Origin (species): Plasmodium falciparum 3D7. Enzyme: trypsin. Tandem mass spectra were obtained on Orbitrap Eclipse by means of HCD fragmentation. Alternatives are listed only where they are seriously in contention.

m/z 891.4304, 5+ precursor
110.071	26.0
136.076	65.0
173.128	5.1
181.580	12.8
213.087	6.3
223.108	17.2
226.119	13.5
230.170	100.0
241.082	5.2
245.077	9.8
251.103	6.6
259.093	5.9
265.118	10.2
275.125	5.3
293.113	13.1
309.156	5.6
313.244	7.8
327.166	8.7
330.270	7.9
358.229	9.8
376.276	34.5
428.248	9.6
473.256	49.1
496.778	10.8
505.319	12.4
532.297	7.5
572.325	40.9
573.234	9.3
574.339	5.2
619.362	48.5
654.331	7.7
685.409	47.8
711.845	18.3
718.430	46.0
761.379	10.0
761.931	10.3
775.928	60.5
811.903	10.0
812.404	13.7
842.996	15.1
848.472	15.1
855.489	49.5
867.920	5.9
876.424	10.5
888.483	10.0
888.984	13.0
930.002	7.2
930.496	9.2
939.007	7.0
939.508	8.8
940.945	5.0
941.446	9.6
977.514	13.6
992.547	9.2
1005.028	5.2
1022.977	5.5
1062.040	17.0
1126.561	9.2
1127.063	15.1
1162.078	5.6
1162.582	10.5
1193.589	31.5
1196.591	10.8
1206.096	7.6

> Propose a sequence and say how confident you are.
(tmt)-QDVLYETDK(tmt)PQTMDEASYEETVDEDAHHVNEK(tmt), 99%

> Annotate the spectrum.
imm. H at 110.071, imm. Y at 136.076, int(SY-CO) at 223.108, int(PQ) at 226.119, intact tag at 230.170, int(EE-H2O) at 241.082, int(DE) at 245.077, int(SY) at 251.103, int(EE) at 259.093, int(YE-CO) at 265.118, int(HH) at 275.125, int(YE) at 293.113, int(PQT-H2O) at 309.156, int(PQT) at 327.166, b1 at 358.229, y1 at 376.276, y5^2 at 428.248, b2 at 473.256, y6^2 at 496.778, y2 at 505.319, y7^2 at 532.297, b3 at 572.325, int(PQTMD) at 573.234, int(TDK(tmt)) at 574.339, y3 at 619.362, y9^2 at 654.331, b4 at 685.409, y10^2 at 711.845, y4 at 718.430, y11^2 at 761.379, b9^2 at 775.928, y12^2 at 811.903, y12^2 iso1 at 812.404, b5 at 848.472, y5 at 855.489, y13^2 at 876.424, b11^2 at 888.483, b11^2 iso1 at 888.984, b12-H2O^2 at 930.002, b12-NH3^2 at 930.496, b12^2 at 939.007, b12^2 iso1 at 939.508, y14^2 at 940.945, y14^2 iso1 at 941.446, b6 at 977.514, y6 at 992.547, b14^2 at 1062.040, b15^2 at 1126.561, b15^2 iso1 at 1127.063, b16^2 at 1162.078, b16^2 iso1 at 1162.582, b8 at 1193.589, b17-H2O^2 at 1196.591

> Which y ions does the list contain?
y1, y2, y3, y4, y5, y6, y7, y9, y10, y11, y12, y13 and y14.

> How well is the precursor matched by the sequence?
The m/z should be 891.4305 in theory, so the error is -0.1 ppm.